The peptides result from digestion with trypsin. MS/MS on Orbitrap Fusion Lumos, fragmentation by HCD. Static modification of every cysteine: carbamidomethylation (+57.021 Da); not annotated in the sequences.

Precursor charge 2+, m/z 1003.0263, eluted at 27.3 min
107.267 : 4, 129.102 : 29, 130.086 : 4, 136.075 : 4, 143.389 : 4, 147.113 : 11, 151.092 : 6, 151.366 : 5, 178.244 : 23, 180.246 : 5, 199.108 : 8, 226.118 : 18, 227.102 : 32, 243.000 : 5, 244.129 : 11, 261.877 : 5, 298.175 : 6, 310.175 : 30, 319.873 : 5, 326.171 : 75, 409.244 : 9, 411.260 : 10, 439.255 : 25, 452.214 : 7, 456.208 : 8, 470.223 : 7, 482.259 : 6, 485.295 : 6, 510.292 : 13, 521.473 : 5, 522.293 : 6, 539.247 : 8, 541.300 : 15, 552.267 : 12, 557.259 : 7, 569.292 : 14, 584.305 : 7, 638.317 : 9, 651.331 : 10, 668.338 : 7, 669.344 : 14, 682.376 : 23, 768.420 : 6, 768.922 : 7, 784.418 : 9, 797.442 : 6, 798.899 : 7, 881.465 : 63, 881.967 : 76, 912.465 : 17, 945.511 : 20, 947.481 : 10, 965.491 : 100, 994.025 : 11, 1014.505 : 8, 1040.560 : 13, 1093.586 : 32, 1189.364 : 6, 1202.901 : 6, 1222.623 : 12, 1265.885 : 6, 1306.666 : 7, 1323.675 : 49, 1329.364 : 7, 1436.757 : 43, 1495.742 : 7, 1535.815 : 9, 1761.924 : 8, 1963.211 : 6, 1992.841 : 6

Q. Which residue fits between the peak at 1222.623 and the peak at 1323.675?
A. With a residue mass of 101.048, threonine (T) matches the gap of 101.052.

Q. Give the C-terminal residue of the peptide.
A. Lysine, written K.

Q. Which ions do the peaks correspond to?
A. 147.113: y1 | 310.175: y2 | 409.244: y3 | 510.292: y4 | 965.491: y9 | 1093.586: y10 | 1222.623: y11 | 1323.675: y12 | 1436.757: y13 | 1535.815: y14 | 768.420: y14(2+) | 1761.924: y16 | 881.465: y16(2+) | 945.511: y17(2+) | 244.129: b2 | 470.223: b4 | 569.292: b5 | 682.376: b6 | 912.465: b8 | 1040.560: b9 | 129.102: y1-H2O | 130.086: y1-NH3 | 947.481: y9-H2O | 226.118: b2-H2O | 227.102: b2-NH3 | 452.214: b4-H2O | 552.267: b5-NH3 | 541.300: a5 | 994.025: prec-H2O(2+) | 326.171: int. PEV | 439.255: int. PEVI | 456.208: int. PAGTE | 557.259: int. PAGTET | 669.344: int. PEVITE | 136.075: immonium Y | 768.922: y14(2+) M+1 | 881.967: y16(2+) M+1

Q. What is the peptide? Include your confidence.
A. DKPEVITEKPAGTETVYK (0.99)

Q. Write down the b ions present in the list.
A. b2, b4, b5, b6, b8 and b9.

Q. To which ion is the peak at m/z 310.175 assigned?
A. At m/z 310.175 the ion is y2, which denotes the last 2 residues (YK), charge 1+.

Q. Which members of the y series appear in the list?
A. y1, y2, y3, y4, y9, y10, y11, y12, y13, y14, y16 and y17.